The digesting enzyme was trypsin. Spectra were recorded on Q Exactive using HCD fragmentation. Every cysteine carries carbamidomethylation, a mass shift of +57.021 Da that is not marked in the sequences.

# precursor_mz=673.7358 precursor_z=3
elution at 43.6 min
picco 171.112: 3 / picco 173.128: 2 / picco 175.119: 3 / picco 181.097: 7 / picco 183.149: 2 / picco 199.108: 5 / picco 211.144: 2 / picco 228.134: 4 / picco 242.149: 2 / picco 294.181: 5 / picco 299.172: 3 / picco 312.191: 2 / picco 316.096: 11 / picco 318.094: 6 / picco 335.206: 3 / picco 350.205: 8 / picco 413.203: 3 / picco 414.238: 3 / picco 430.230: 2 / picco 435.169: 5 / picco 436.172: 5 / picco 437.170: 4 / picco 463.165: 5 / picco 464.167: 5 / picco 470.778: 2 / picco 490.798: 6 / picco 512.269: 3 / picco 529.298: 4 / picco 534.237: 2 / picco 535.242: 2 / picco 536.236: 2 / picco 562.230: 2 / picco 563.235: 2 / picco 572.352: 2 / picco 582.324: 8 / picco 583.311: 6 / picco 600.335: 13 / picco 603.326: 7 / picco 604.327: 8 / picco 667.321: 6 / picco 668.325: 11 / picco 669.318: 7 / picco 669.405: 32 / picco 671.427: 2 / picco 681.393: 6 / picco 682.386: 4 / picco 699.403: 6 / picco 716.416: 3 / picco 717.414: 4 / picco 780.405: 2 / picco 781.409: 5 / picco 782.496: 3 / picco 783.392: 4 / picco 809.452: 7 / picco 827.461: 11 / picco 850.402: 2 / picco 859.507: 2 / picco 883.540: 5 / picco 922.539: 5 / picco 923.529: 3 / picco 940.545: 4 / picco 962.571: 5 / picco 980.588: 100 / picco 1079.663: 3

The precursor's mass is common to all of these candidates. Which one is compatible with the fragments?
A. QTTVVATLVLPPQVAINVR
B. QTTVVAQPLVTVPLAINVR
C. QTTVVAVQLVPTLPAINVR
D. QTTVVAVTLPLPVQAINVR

C, i.e. QTTVVAVQLVPTLPAINVR. The b and y ion matches total 6 for A, 6 for B, 15 for C and 6 for D.

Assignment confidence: secure, 99%
Peak identities:
m/z 171.11: int. VA
m/z 175.12: y1
m/z 181.10: int. PT-H2O
m/z 183.15: int. LP-CO
m/z 199.11: int. PT
m/z 211.14: int. LP
m/z 228.13: int. VQ
m/z 242.15: int. QL
m/z 294.18: int. PTL-H2O
m/z 299.17: int. AVQ
m/z 312.19: int. PTL
m/z 335.21: y6 2+
m/z 413.20: b4-NH3
m/z 430.23: b4
m/z 490.80: y9 2+
m/z 512.27: b5-NH3
m/z 529.30: b5
m/z 572.35: y5
m/z 582.32: b6-H2O
m/z 583.31: b6-NH3
m/z 600.34: b6
m/z 669.41: y6
m/z 681.39: b7-H2O
m/z 699.40: b7
m/z 782.50: y7
m/z 809.45: b8-H2O
m/z 827.46: b8
m/z 883.54: y8
m/z 922.54: b9-H2O
m/z 940.55: b9
m/z 962.57: y9-H2O
m/z 980.59: y9
m/z 1079.66: y10